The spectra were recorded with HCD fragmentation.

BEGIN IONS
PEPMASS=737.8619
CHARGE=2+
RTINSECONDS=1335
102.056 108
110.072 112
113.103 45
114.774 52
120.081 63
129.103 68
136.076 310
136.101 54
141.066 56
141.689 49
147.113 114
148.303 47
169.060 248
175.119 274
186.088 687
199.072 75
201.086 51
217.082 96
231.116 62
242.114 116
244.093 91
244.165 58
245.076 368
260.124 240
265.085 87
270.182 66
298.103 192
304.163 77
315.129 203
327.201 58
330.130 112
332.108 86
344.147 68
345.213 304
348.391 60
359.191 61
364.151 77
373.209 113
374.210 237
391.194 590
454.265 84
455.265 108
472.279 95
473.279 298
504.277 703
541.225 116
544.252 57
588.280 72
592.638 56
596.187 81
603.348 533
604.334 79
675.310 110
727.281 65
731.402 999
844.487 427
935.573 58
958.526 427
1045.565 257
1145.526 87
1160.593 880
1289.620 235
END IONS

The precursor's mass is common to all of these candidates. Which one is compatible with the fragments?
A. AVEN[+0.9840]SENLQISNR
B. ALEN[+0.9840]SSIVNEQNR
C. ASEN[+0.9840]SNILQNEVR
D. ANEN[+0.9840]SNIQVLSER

D: ANEN[+0.9840]SNIQVLSER. Matched b and y ions per candidate: 2 for A, 1 for B, 1 for C and 13 for D.

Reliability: confident
Explained peaks:
102.056  immonium E
169.060  b2-17
175.119  y1
186.088  b2
199.072  internal SE-18
217.082  internal SE
244.093  internal NE
245.076  internal EN[+0.9840]
298.103  b3-17
304.163  y2
315.129  b3
332.108  internal EN[+0.9840]S
391.194  y3
455.265  internal NIQV
504.277  y4
603.348  y5
727.281  b7-17
731.402  y6
844.487  y7
958.526  y8
1045.565  y9
1160.593  y10
1289.620  y11